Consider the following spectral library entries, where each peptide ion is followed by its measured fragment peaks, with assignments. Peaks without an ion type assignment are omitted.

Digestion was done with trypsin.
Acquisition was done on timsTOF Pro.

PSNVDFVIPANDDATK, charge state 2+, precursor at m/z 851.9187
m/z 299.136 intensidad 202 [b3]; m/z 398.204 intensidad 78 [b4];
m/z 495.229 intensidad 43 [b5-18]; m/z 513.230 intensidad 148 [b5];
m/z 660.291 intensidad 49 [b6]; m/z 663.302 intensidad 42 [y6];
m/z 694.351 intensidad 57 [y13-17(2+)]; m/z 734.323 intensidad 63 [y7];
m/z 742.334 intensidad 59 [b7-17]; m/z 759.370 intensidad 136 [b7];
m/z 831.384 intensidad 999 [y8]; m/z 842.918 intensidad 41 [precursor-18(2+)];
m/z 843.408 intensidad 164 [precursor-17(2+)]; m/z 872.456 intensidad 417 [b8];
m/z 944.463 intensidad 139 [y9]; m/z 1043.537 intensidad 63 [y10];
m/z 1190.598 intensidad 60 [y11]
Match confidence: almost certain